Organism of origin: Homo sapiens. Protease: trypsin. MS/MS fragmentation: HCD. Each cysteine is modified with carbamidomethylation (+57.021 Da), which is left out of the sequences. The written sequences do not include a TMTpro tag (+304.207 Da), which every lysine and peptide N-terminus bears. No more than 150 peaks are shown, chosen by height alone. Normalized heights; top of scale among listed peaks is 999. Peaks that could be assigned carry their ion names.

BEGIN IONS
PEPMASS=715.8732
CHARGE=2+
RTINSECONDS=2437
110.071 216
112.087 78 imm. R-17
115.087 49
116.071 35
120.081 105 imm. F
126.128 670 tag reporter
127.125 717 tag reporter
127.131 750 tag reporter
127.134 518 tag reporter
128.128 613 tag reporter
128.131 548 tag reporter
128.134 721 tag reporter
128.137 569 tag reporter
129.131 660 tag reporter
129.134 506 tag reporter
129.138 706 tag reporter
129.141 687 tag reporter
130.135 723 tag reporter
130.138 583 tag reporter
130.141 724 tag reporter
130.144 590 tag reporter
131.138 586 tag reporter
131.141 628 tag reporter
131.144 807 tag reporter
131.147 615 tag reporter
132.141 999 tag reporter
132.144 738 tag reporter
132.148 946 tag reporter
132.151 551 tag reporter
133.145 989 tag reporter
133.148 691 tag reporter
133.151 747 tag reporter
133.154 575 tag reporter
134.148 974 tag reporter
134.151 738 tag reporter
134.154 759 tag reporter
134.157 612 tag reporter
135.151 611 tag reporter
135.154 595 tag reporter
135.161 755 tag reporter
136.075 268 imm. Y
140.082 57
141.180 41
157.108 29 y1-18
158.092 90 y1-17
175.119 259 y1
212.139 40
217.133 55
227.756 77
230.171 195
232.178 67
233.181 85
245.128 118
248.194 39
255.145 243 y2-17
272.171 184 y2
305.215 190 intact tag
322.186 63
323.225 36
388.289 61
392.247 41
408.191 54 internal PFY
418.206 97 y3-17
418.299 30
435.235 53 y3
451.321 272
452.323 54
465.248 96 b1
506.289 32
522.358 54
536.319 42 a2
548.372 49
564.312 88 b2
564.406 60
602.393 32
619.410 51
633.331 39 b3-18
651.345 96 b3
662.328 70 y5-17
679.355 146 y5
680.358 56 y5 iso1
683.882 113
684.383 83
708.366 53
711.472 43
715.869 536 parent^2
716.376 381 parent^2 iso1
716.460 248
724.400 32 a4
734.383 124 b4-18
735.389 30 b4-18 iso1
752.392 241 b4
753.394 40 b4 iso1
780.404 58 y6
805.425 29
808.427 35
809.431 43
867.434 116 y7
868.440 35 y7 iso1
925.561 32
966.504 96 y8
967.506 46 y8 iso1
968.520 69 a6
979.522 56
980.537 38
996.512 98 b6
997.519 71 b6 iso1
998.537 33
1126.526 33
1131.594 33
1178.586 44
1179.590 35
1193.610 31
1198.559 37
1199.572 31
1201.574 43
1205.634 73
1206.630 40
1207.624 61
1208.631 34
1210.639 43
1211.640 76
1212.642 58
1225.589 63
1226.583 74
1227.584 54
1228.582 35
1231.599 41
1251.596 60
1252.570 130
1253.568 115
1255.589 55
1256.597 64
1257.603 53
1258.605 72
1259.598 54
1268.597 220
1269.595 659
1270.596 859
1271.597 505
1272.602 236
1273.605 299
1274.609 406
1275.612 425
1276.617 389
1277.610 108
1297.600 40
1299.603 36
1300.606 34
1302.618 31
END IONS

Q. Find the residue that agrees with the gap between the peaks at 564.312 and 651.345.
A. The distance between the peaks is 87.033, which fits the residue mass of serine (S), 87.032.

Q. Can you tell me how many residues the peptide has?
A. Length: 9 residues.

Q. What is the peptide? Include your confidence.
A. CVSTPFYPR
How sure: 99%
Other contenders: none